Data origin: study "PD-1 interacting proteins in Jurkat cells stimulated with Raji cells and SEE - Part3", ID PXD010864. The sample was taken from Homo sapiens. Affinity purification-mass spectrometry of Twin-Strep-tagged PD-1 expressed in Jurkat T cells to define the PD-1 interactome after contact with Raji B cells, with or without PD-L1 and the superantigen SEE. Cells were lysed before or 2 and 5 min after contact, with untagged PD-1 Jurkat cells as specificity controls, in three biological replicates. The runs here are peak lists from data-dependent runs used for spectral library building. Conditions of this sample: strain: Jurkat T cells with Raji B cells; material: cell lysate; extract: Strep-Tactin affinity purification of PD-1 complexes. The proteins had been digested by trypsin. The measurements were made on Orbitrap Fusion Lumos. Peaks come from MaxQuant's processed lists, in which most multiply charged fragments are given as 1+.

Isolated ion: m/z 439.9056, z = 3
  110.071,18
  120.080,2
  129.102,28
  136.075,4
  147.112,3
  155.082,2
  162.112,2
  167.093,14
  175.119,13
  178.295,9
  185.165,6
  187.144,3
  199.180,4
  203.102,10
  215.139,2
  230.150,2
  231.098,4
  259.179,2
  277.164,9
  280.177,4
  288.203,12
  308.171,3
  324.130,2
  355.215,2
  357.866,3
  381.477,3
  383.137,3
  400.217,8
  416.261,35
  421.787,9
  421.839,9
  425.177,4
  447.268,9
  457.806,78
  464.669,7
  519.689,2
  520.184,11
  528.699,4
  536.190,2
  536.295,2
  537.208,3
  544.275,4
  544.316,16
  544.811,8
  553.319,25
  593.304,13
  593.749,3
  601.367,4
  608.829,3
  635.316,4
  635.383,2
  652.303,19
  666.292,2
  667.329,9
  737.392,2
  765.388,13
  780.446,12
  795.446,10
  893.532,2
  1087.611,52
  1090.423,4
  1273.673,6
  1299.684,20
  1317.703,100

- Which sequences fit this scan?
  TEH(cam)INIHQLR
Assignment confidence: probable

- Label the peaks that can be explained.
  175.12  y1+
288.20  y2+
416.26  y3+
553.32  y4+
277.16  y4++
780.45  y6+
893.53  y7+
447.27  y7++
1087.61  y8+
608.83  y9++
231.10  b2+
425.18  b3+
652.30  b5+
765.39  b6+
536.30  y4-NH3+
203.10  a2+
737.39  a6+
1317.70  p+
110.07  imm H

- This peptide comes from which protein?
  Hematopoietic lineage cell-specific protein (HCLS1, P14317), residues 49 to 58.